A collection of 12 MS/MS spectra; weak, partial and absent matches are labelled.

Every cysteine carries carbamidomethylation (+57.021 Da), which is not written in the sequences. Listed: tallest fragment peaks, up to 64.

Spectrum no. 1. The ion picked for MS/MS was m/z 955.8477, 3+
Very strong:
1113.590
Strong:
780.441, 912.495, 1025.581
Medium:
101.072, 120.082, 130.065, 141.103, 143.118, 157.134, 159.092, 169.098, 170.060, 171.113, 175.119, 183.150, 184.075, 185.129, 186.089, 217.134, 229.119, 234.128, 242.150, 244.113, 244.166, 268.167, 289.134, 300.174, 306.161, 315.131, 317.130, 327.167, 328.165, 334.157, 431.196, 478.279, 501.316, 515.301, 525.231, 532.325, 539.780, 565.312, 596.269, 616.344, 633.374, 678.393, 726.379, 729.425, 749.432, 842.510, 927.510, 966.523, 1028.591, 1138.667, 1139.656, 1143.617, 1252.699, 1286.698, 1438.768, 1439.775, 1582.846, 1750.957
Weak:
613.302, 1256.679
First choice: GLAPAVTTATIHDAFIPFGEIADISLPK, probability 30%; GLSIPDKEVDVIDDTLALLESLEPKR, probability 25%; anything else, probability 45%
Different peptides fit this precursor.
Matched peaks (top candidate): 120.082 (imm(F)), 143.118 (a(2)+), 171.113 (b(2)+), 242.150 (b(3)+), 244.166 (y(2)+), 912.495 (b(18)++), 1286.698 (y(12)+)

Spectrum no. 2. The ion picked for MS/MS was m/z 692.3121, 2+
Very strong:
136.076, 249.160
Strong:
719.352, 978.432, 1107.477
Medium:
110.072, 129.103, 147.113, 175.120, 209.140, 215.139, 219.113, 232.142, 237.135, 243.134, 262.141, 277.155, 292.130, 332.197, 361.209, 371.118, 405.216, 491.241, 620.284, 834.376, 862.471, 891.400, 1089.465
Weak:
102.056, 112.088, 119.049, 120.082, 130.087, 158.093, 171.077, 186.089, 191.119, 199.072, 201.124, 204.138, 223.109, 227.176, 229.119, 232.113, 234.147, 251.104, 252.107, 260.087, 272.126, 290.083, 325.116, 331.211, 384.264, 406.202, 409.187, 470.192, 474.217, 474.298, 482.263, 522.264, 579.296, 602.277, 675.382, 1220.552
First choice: YLESGDVECVGR, probability 99%
Matched peaks: 102.056 (imm(E)), 112.088 (imm(R-NH3)), 136.076 (imm(Y)), 158.093 (y(1)-NH3+), 175.120 (y(1)+), 201.124 (internal VE-CO), 215.139 (internal LE-CO), 229.119 (internal VE), 232.142 (y(2)+), 243.134 (internal LE), 249.160 (a(2)+), 260.087 (internal SGD), 272.126 (internal GDV), 277.155 (b(2)+), 290.083 (internal EC), 331.211 (y(3)+), 406.202 (b(3)+), 474.217 (y(4)-NH3+), 491.241 (y(4)+), 602.277 (y(5)-H2O+), 620.284 (y(5)+), 719.352 (y(6)+), 834.376 (y(7)+), 891.400 (y(8)+), 978.432 (y(9)+), 1089.465 (y(10)-H2O+), 1107.477 (y(10)+), 1220.552 (y(11)+)

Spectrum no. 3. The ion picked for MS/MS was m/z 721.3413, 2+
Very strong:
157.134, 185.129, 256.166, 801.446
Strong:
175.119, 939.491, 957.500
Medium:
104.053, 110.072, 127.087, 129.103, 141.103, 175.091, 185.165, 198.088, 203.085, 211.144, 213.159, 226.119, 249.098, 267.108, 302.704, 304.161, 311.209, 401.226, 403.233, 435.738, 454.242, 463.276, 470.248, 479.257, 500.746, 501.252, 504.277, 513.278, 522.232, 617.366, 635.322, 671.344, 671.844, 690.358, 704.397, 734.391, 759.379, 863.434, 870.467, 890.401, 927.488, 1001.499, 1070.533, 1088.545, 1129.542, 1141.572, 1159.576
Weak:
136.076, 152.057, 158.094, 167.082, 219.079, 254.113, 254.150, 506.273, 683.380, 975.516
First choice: ALAMSS(ph)PSLTVER, probability 99%
Matched peaks: 104.053 (imm(M)), 157.134 (a(2)+), 158.094 (y(1)-NH3+), 175.091 (internal AM-CO), 175.119 (y(1)+), 185.129 (b(2)+), 203.085 (internal AM), 219.079 (internal MS), 256.166 (b(3)+), 304.161 (y(2)+), 401.226 (y(7)++), 403.233 (y(3)+), 435.738 (y(8)-H3PO4++), 479.257 (y(9)-H3PO4++), 504.277 (y(4)+), 617.366 (y(5)+), 704.397 (y(6)+), 801.446 (y(7)+), 870.467 (y(8)-H3PO4+), 957.500 (y(9)-H3PO4+), 1088.545 (y(10)-H3PO4+), 1159.576 (y(11)-H3PO4+)

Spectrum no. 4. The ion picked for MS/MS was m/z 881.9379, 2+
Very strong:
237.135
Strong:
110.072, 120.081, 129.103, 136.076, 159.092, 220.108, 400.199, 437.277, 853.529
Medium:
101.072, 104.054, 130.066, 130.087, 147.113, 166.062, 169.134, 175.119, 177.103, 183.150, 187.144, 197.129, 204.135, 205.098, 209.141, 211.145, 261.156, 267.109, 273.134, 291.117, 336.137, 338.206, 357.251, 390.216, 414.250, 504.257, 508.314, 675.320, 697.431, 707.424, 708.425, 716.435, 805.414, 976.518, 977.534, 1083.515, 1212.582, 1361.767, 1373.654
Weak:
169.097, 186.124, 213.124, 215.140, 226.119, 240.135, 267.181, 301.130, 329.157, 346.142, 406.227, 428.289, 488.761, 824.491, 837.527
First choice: KWVHEFMTSLNWGK, probability 99%
Matched peaks: 104.054 (imm(M)), 110.072 (imm(H)), 120.081 (imm(F)), 129.103 (y(1)-H2O+), 130.087 (y(1)-NH3+), 147.113 (y(1)+), 159.092 (imm(W)), 186.124 (y(2)-H2O+), 204.135 (y(2)+), 390.216 (y(3)+), 414.250 (b(3)+), 504.257 (y(4)+), 675.320 (y(11)++), 805.414 (y(7)+), 1083.515 (y(9)+), 1212.582 (y(10)+), 1373.654 (b(11)+)

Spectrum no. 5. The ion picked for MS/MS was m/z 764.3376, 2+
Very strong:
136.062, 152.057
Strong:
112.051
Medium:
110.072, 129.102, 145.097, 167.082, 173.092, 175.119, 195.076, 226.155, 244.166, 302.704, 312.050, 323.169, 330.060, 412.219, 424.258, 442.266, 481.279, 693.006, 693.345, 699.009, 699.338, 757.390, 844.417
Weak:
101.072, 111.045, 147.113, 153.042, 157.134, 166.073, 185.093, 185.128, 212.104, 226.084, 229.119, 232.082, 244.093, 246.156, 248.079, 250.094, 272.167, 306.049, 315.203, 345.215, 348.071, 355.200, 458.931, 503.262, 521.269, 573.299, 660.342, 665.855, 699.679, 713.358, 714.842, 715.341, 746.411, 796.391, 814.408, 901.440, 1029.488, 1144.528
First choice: TALDQSTS(ph)ANNTPK, probability 60%; TALDQST(ph)SANNTPK, probability 20%; TALDQS(ph)TSANNTPK, probability 15%
Positional isomers that this scan does not fully resolve.
Matched peaks (top candidate): 101.072 (imm(Q)), 129.102 (y(1)-H2O+), 145.097 (a(2)+), 147.113 (y(1)+), 173.092 (b(2)+), 226.155 (y(2)-H2O+), 244.166 (y(2)+), 345.215 (y(3)+), 573.299 (y(5)+), 699.338 (b(7)-H2O+), 713.358 (y(7)-H3PO4+), 814.408 (y(8)-H3PO4+), 901.440 (y(9)-H3PO4+), 1029.488 (y(10)-H3PO4+), 1144.528 (y(11)-H3PO4+)

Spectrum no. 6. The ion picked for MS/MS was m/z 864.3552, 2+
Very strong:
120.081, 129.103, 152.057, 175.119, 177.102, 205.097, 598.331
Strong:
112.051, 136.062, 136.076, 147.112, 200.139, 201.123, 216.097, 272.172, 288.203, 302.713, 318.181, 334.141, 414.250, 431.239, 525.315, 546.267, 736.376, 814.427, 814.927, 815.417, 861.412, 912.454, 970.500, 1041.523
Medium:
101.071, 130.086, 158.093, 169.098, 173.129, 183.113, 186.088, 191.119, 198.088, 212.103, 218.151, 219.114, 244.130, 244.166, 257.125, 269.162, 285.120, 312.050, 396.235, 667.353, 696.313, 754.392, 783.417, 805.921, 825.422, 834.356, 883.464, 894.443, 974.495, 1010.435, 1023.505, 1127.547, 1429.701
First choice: GFLSSQS(ph)ASSPSGS(ph)LR, probability 50%; GFLSSQSASS(ph)PSGS(ph)LR, probability 10%; GFLSSQS(ph)ASSPS(ph)GSLR, probability 10%; GFLSSQSAS(ph)SPSGS(ph)LR, probability 10%; anything else, probability 20%
Positional isomers that this scan does not fully resolve.
Matched peaks (top candidate): 101.071 (imm(Q)), 120.081 (imm(F)), 158.093 (y(1)-NH3+), 175.119 (y(1)+), 177.102 (a(2)+), 205.097 (b(2)+), 288.203 (y(2)+), 318.181 (b(3)+), 414.250 (y(4)-H3PO4+), 598.331 (y(6)-H3PO4+), 696.313 (y(6)+), 1010.435 (y(10)-H3PO4+)

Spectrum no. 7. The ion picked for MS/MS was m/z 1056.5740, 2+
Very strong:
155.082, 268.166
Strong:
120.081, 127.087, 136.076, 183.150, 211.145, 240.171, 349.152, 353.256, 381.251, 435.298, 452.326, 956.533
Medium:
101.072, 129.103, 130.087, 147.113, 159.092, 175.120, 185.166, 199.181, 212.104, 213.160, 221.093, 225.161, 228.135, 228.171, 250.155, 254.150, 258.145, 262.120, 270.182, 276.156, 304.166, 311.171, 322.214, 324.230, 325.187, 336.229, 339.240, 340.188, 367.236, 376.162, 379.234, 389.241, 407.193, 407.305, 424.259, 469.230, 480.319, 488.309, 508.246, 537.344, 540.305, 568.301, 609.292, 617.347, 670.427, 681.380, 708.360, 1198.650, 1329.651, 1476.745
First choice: GPLLVGVFMNQPLEEVLEK, probability 99%
Matched peaks: 101.072 (imm(Q)), 120.081 (imm(F)), 127.087 (a(2)+), 129.103 (y(1)-H2O+), 130.087 (y(1)-NH3+), 147.113 (y(1)+), 155.082 (b(2)+), 240.171 (a(3)+), 250.155 (b(3)-H2O+), 258.145 (y(2)-H2O+), 268.166 (b(3)+), 270.182 (internal LVG), 276.156 (y(2)+), 304.166 (internal GVF), 324.230 (internal PLL), 340.188 (internal PLE), 353.256 (a(4)+), 381.251 (b(4)+), 389.241 (y(3)+), 452.326 (a(5)+), 469.230 (internal PLEE), 480.319 (b(5)+), 488.309 (y(4)+), 537.344 (b(6)+), 568.301 (internal PLEEV), 617.347 (y(5)+), 681.380 (internal PLEEVL), 956.533 (y(8)+), 1476.745 (y(12)+)

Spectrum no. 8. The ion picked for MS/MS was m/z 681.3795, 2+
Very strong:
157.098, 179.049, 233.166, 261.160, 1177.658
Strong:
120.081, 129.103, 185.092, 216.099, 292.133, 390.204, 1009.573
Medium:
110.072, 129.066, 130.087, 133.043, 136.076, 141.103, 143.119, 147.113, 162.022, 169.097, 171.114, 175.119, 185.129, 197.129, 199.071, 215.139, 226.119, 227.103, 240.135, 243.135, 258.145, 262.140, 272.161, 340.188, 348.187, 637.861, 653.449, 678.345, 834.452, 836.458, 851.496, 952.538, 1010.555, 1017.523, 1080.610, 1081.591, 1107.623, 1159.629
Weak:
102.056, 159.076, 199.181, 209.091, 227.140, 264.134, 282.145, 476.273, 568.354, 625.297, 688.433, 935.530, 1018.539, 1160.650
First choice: SPPAGTYTSIVLR, probability 90%
Matched peaks: 136.076 (imm(Y)), 157.098 (a(2)+), 175.119 (y(1)+), 185.092 (b(2)+), 226.119 (internal PAG), 264.134 (b(3)-H2O+), 282.145 (b(3)+), 637.861 (y(12)++), 688.433 (y(6)+), 851.496 (y(7)+), 935.530 (y(8)-NH3+), 952.538 (y(8)+), 1009.573 (y(9)+), 1080.610 (y(10)+), 1159.629 (y(11)-H2O+), 1160.650 (y(11)-NH3+), 1177.658 (y(11)+)

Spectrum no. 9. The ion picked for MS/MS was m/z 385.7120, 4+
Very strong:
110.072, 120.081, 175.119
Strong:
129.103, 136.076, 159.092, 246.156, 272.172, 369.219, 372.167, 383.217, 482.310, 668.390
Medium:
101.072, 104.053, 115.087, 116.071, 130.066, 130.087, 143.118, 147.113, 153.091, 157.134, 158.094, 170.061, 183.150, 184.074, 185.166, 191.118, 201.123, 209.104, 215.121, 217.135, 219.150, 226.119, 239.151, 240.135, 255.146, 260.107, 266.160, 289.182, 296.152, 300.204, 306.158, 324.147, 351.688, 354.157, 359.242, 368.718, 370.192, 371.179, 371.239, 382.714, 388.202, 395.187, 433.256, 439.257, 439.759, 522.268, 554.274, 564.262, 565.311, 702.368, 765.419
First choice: KQMIYAHWPIPR, probability 90%
Matched peaks: 101.072 (imm(Q)), 104.053 (imm(M)), 110.072 (imm(H)), 120.081 (b(2)-H2O++), 136.076 (imm(Y)), 158.094 (y(1)-NH3+), 159.092 (imm(W)), 175.119 (y(1)+), 209.104 (internal AH), 239.151 (b(2)-H2O+), 240.135 (b(2)-NH3+), 255.146 (y(2)-NH3+), 260.107 (internal QM), 272.172 (y(2)+), 296.152 (internal HW-CO), 324.147 (internal HW), 370.192 (b(3)-H2O+), 371.179 (b(3)-NH3+), 372.167 (internal YAH), 388.202 (b(3)+), 482.310 (y(4)+), 668.390 (y(5)+)

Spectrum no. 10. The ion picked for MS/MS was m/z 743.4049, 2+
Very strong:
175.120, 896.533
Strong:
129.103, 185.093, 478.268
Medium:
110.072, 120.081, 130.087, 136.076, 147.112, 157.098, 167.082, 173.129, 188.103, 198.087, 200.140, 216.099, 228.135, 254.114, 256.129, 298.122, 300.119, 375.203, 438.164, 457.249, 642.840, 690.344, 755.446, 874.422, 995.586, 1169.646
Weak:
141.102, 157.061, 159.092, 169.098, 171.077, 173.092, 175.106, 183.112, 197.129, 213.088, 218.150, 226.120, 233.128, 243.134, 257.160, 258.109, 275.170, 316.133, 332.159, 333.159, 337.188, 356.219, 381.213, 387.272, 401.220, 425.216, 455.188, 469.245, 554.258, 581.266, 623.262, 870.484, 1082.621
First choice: QSTSSVPNNVIALR, probability 90%
Matched peaks: 175.120 (y(1)+), 188.103 (a(2)+), 198.087 (b(2)-H2O+), 216.099 (b(2)+), 300.119 (b(3)-NH3+), 425.216 (internal VPNN), 896.533 (y(8)+), 995.586 (y(9)+), 1082.621 (y(10)+), 1169.646 (y(11)+)

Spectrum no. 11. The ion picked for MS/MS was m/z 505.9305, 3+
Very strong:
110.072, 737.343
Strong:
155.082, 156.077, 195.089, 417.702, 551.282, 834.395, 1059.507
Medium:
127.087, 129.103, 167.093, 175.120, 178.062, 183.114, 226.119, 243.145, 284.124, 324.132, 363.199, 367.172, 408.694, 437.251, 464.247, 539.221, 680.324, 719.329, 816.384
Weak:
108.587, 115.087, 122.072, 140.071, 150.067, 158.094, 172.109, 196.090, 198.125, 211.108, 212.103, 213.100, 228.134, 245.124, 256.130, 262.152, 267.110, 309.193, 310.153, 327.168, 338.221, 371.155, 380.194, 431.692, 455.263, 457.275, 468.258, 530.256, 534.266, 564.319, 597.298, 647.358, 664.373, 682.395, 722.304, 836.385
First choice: INKTPGAPGESTTSR, probability 99%
Matched peaks: 127.087 (internal PG-CO), 155.082 (internal PG), 158.094 (y(1)-NH3+), 175.120 (y(1)+), 211.108 (b(2)-NH3+), 226.119 (internal PGA), 228.134 (b(2)+), 243.145 (internal NK), 245.124 (y(2)-NH3+), 256.130 (internal TPG), 262.152 (y(2)+), 284.124 (internal PGE), 327.168 (internal TPGA), 338.221 (b(3)-H2O+), 363.199 (y(3)+), 371.155 (internal PGES), 380.194 (internal PGAPG), 408.694 (y(8)-H2O++), 417.702 (y(8)++), 457.275 (b(4)+), 464.247 (y(4)+), 530.256 (y(11)++), 551.282 (y(5)+), 664.373 (b(7)-H2O+), 680.324 (y(6)+), 682.395 (b(7)+), 719.329 (y(7)-H2O+), 737.343 (y(7)+), 816.384 (y(8)-H2O+), 834.395 (y(8)+), 1059.507 (y(11)+)

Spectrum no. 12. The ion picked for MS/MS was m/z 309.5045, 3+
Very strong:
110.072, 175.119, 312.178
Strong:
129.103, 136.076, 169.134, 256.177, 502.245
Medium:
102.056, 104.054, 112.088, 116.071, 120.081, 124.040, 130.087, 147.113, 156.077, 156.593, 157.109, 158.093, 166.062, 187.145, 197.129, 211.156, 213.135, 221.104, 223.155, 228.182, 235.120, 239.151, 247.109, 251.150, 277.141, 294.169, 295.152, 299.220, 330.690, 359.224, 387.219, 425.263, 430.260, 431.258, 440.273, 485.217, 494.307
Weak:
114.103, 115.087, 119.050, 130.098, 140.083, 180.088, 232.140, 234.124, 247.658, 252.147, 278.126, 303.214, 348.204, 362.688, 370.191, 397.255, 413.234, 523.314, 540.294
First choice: RVMDIHR, probability 99%
Matched peaks: 104.054 (imm(M)), 110.072 (imm(H)), 112.088 (imm(R-NH3)), 120.081 (b(2)-NH3++), 156.593 (y(2)++), 157.109 (y(1)-H2O+), 158.093 (y(1)-NH3+), 175.119 (y(1)+), 213.135 (y(3)++), 223.155 (internal IH-CO), 228.182 (a(2)+), 239.151 (b(2)-NH3+), 251.150 (internal IH), 256.177 (b(2)+), 294.169 (y(2)-H2O+), 295.152 (y(2)-NH3+), 312.178 (y(2)+), 359.224 (a(3)+), 370.191 (b(3)-NH3+), 387.219 (b(3)+), 425.263 (y(3)+), 485.217 (b(4)-NH3+), 502.245 (b(4)+), 540.294 (y(4)+)

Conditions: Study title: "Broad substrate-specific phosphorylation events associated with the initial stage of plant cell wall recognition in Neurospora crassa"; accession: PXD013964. The biological source of the sample is Neurospora crassa. The proteins had been digested by trypsin. Data were collected on Q Exactive.